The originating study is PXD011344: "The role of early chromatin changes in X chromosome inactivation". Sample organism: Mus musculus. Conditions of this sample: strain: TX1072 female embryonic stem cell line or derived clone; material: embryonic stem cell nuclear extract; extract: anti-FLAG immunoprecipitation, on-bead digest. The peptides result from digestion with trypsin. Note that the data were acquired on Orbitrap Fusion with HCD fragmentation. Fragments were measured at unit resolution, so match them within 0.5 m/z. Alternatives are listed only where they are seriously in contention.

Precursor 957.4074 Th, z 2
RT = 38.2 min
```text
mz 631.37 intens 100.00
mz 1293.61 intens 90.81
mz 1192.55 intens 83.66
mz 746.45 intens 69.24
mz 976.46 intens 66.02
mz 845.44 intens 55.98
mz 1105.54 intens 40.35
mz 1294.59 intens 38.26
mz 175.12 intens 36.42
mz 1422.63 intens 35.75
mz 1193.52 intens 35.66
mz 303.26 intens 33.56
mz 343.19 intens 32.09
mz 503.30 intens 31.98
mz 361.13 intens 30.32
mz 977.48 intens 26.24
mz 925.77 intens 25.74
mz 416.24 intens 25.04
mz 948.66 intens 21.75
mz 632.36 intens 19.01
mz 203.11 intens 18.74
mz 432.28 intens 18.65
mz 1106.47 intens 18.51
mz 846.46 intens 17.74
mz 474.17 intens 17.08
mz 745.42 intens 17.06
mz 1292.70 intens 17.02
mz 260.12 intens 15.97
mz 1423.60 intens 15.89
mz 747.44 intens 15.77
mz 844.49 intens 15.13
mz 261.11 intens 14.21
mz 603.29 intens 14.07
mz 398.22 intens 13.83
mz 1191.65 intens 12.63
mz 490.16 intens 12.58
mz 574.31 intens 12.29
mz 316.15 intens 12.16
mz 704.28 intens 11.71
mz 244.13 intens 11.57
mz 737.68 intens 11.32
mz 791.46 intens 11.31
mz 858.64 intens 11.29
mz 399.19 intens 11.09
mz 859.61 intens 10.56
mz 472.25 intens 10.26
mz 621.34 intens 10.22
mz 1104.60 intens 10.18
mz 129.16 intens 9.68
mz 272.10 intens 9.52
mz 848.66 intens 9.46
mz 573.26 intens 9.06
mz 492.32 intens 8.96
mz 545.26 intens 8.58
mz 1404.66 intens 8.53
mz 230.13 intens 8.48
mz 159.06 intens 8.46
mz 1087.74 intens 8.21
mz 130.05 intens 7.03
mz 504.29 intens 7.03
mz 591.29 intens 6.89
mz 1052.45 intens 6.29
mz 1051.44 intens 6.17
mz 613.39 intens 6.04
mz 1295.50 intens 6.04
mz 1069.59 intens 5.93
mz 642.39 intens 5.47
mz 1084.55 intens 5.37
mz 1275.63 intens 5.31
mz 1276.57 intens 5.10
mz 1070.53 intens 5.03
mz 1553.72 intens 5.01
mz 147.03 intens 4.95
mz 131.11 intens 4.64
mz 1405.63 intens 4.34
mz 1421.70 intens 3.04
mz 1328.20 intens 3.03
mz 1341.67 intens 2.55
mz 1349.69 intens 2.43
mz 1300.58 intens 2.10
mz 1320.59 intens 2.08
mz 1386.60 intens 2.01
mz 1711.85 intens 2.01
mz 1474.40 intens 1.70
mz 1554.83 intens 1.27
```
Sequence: MKTETESHSNMRCTCR (90%); alternatively MAGTMETSEMVNGAAEQR via the M+1 peak (5%)
The evidence is split between these peptides.
Elemental formula: C72H124N26O27S4; Theoretical neutral mass: 1912.8012 Da; Share of listed intensity explained: 15%; Backbone bonds with an ion: 5 of 15; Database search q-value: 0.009; Species: Mus musculus; Measured neutral mass: 1912.800 Da; Residues whose order the peaks leave open: M1-K2, E6-C15
Matched peaks for the first candidate: {"175.12": "y1", "1553.72": "y13", "260.12": "b2", "361.13": "b3", "490.16": "b4", "591.29": "b5", "621.34": "y5-NH3", "545.26": "y9-H2O++", "343.19": "b3-H2O", "472.25": "b4-H2O", "573.26": "b5-H2O", "574.31": "b5-NH3", "1404.66": "a12", "1711.85": "a15", "948.66": "p-H2O++", "1554.83": "y13 13C"}